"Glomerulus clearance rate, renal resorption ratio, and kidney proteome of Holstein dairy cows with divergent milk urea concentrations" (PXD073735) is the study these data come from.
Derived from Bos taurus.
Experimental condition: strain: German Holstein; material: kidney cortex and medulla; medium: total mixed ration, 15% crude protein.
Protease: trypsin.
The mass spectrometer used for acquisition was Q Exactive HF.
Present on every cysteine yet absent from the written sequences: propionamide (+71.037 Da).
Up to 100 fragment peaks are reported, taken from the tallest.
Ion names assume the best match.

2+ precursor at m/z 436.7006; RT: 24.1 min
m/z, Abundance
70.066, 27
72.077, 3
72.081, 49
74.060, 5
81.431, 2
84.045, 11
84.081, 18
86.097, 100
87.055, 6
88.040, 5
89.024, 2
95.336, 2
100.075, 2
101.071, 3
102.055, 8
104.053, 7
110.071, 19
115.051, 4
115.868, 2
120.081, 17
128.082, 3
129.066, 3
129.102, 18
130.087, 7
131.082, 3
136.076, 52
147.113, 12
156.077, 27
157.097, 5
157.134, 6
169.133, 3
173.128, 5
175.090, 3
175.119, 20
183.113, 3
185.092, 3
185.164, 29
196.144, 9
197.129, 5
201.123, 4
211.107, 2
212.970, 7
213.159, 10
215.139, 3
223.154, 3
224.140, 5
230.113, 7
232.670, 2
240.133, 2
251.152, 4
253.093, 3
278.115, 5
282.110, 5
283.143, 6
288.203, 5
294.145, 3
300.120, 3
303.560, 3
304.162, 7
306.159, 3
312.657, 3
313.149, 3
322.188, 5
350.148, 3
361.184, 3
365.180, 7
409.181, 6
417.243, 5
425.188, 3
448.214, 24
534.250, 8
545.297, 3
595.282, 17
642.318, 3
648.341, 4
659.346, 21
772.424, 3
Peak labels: 175.12: y1, 304.16: y2, 361.18: y3, 448.21: y4, 595.28: y5, 115.05: b2, 278.12: b3, 425.19: b4, 87.06: a2, 84.05: imm. E-H2O, 102.06: imm. E, 120.08: imm. F, 136.08: imm. Y
Proposed peptides:
1. GGYFSGER	0.99
Calculated monoisotopic mass: 871.3824 Da
Precursor mass error: +4.8 ppm
Cleavages seen: 6 of 7
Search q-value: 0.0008
Neutral mass: 871.387 Da